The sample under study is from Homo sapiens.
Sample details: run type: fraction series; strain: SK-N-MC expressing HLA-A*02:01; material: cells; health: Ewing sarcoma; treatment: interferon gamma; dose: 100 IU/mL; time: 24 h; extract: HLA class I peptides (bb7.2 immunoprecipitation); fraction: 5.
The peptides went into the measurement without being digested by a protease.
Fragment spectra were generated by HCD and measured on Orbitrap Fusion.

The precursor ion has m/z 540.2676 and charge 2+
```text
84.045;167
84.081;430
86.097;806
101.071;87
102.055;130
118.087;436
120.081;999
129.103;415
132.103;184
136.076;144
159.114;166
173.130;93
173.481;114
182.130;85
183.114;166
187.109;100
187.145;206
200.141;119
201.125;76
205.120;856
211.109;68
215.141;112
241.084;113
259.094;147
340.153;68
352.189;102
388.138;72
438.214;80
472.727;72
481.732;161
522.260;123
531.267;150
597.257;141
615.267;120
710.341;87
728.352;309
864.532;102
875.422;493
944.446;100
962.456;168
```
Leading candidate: QVEEELFSV 0.98
Modifications: none
Theoretical neutral mass: 1078.5183 Da
Mass error: +2.2 ppm
Explained intensity: 68%
Backbone bonds with an ion: 4 of 8
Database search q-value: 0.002
Source protein: Plectin (PLEC, Q15149)
Residues: 2362-2370
Organism: Homo sapiens
Precursor neutral mass: 1078.521 Da
Peak labels: {"imm(E-H2O)": 84.045, "imm(L/I)": 86.097, "a1": 101.071, "imm(E)": 102.055, "y1": 118.087, "imm(F)": 120.081, "y2-H2O": 187.109, "a2": 200.141, "y2": 205.120, "b2-NH3": 211.109, "int EE-H2O": 241.084, "int EE": 259.094, "b3-NH3": 340.153, "y3": 352.189, "int EEE": 388.138, "precursor-H2O^2": 531.267, "b5-H2O": 597.257, "b5": 615.267, "b6-H2O": 710.341, "b6": 728.352, "b7": 875.422, "b8-H2O": 944.446, "b8": 962.456}